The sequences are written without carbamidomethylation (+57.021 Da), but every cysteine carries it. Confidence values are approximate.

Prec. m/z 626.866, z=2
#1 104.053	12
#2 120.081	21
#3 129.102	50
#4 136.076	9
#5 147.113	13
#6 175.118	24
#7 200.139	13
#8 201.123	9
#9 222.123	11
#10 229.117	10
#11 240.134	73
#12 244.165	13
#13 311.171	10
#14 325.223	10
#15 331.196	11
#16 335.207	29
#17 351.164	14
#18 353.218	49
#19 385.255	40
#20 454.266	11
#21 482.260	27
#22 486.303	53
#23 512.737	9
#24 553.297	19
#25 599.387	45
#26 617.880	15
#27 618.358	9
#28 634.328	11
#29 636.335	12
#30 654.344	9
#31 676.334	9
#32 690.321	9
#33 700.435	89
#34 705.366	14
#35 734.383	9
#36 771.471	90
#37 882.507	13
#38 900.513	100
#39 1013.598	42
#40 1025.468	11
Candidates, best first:
#1 [Gln->pyro-Glu]-QKIEATITPIR, probability 99%
Elemental formula: C56H97N15O17
Explained intensity: 74%
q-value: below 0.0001
Precursor neutral mass: 1251.717 Da
Stretches of unproven order: Q1-K2, P9-I10
Fragment annotation:
y1+: 175.118
b2-H2O+: 222.123
b2+: 240.134
a3+: 325.223
b3-H2O+: 335.207
b3+: 353.218
y3+: 385.255
a4+: 454.266
b4+: 482.260
y4+: 486.303
b5+: 553.297
y5+: 599.387
p-NH3++: 618.358
b6-H2O+: 636.335
b6+: 654.344
y6+: 700.435
y7+: 771.471
y8-H2O+: 882.507
y8+: 900.513
y9+: 1013.598

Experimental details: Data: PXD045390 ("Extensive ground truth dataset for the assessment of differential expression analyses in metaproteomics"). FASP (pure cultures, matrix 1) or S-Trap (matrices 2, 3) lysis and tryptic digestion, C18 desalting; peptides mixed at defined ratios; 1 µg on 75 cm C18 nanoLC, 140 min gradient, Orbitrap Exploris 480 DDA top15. Digested with trypsin. Mass spectrometer Orbitrap Exploris 480, fragmentation HCD.